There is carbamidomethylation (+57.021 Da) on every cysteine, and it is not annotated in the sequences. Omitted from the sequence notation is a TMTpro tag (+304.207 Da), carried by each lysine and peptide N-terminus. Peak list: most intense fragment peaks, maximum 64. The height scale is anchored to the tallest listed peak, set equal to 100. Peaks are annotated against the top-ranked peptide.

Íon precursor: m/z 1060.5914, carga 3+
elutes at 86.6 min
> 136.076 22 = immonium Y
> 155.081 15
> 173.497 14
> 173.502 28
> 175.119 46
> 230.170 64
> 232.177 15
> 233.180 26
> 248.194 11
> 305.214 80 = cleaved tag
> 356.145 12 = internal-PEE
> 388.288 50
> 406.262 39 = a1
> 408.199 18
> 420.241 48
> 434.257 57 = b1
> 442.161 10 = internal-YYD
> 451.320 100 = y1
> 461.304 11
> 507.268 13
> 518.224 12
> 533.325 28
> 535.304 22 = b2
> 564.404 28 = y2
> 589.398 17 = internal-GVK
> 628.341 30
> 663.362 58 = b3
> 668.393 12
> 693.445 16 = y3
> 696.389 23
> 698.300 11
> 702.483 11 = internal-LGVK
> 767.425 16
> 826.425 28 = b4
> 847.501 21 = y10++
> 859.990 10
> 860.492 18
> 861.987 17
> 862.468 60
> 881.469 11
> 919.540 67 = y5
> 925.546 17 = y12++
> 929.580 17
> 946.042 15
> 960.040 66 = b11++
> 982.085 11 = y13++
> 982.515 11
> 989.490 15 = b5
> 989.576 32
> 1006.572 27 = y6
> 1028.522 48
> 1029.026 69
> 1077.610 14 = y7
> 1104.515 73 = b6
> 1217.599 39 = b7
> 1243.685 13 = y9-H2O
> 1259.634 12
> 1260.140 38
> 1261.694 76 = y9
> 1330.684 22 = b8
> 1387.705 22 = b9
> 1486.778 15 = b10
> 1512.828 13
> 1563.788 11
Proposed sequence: ETQYYDILGVKPSASPEEIK
Match confidence: 99%
Modified residues: only the fixed ones; Formula: C126[13C]21H234N26[15N]6O44; Protein match: DnaJ (Hsp40) homolog, subfamily A, member 4 (Dnaja4, Q4QR73); Residues: 162-181; Neutral mass: 3178.752 Da

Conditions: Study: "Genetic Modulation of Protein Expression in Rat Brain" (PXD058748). Sample origin: Rattus norvegicus. The sample: material: whole brain. Protein cleavage by trypsin. Mass spectrometer Orbitrap Fusion, fragmentation HCD.